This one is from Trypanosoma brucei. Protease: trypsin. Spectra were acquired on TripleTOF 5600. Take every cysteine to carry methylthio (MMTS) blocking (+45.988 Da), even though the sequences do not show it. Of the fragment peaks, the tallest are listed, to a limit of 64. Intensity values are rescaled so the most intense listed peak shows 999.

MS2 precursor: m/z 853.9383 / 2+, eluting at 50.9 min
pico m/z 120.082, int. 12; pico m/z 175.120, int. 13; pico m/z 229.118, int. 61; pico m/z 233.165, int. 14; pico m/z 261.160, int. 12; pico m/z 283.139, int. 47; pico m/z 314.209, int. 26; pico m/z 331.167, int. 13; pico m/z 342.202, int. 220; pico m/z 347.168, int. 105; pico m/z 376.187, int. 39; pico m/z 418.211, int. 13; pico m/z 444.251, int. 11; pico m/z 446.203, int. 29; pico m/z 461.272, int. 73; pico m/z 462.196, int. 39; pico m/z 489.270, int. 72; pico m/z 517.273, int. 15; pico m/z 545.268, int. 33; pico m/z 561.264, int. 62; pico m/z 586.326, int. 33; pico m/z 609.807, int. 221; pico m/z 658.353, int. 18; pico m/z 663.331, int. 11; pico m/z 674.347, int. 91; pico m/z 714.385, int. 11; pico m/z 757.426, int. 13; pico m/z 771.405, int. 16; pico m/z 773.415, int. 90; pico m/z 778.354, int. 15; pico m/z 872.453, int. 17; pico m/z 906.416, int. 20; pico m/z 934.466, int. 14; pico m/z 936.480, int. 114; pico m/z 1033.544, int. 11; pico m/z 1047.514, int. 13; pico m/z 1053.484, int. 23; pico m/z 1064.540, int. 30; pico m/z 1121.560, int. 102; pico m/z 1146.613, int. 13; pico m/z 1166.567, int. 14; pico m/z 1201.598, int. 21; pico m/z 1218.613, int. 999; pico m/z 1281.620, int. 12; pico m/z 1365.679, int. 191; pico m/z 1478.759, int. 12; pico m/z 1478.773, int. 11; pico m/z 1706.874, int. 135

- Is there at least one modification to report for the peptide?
  No reportable modification.

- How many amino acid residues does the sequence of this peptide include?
  15 residues long.

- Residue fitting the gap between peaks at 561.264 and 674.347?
  The residue mass of leucine or isoleucine (L/I) is 113.084, which matches the gap of 113.083.

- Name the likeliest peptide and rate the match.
  IDIFPGQYVIVDGDR - secure, 99%

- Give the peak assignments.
  120.082 [F immonium], 175.120 [y1], 229.118 [b2], 233.165 [int. IF-CO], 261.160 [int. IF], 283.139 [int. PGQ], 314.209 [a3], 342.202 [b3], 347.168 [y3], 376.187 [int. DIF], 446.203 [int. PGQY], 461.272 [a4], 462.196 [y4], 489.270 [b4], 545.268 [int. PGQYV], 561.264 [y5], 586.326 [b5], 609.807 [y11++], 658.353 [int. PGQYVI], 674.347 [y6], 771.405 [b7], 773.415 [y7], 934.466 [b8], 936.480 [y8], 1033.544 [b9], 1047.514 [y9-NH3], 1064.540 [y9], 1121.560 [y10], 1146.613 [b10], 1201.598 [y11-NH3], 1218.613 [y11], 1365.679 [y12], 1478.759 [y13], 1706.874 [parent]

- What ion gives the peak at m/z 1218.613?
  The annotation at m/z 1218.613 is y11, which stands for the last 11 residues (PGQYVIVDGDR), charge 1+.